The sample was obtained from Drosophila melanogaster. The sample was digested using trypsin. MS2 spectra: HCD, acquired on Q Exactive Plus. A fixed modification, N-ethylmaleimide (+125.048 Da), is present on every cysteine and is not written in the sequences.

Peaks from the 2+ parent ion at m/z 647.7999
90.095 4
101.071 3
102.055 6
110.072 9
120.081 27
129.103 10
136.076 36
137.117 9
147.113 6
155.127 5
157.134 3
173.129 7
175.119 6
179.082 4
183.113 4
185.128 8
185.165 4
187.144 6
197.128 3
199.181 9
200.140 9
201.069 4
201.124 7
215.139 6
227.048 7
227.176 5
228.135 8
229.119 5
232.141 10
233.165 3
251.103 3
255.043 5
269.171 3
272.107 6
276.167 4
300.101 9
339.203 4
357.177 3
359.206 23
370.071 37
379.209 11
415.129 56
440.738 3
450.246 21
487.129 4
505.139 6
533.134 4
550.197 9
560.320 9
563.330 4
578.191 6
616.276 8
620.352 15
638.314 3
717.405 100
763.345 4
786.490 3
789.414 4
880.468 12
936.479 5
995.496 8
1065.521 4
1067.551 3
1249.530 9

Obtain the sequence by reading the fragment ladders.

The 2+ precursor ion, m/z 647.7999, has neutral mass 1293.585 Da.

We read the y series from the C-terminus, starting from water plus a proton (19.018):
y1 175.119: +156.101 = R
y2 232.141: +57.022 = G
y3 379.209: +147.068 = F
y4 450.246: +71.037 = A
y5 563.330: +113.084 = L/I
y6 620.352: +57.022 = G
y7 717.405: +97.053 = P
y8 880.468: +163.063 = Y
y9 995.496: +115.028 = D
Delta (MH+ - last y): 299.10 = maybe A + C(+125.05); order not shown

b ladder, starting at 1.007 for a proton, read from the N-terminus:
b2 300.101: +299.094 = maybe A + C(+125.05); order not shown
b3 415.129: +115.028 = D
b4 578.191: +163.062 = Y

Sequence with mass gaps: {299.094}DYPGLAFGR. L stands for leucine or isoleucine, which have the same mass.

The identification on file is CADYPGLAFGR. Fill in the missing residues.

299.094: C(nem)A, 299.094 by calculation
Its calculated mass is 1293.581 Da, and the precursor gives 1293.585.

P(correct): 0.99
Assigned peaks: immonium F 120.081, immonium Y 136.076, internal-LA-CO 157.134, y1 175.119, internal-LA 185.128, a1 201.069, y2 232.141, a2 272.107, b2 300.101, internal-PGLA 339.203, y7 2+ 359.206, y3 379.209, b3 415.129, y8 2+ 440.738, y4 450.246, a4 550.197, y5 563.330, b4 578.191, y6 620.352, y7 717.405, y8 880.468, y9 995.496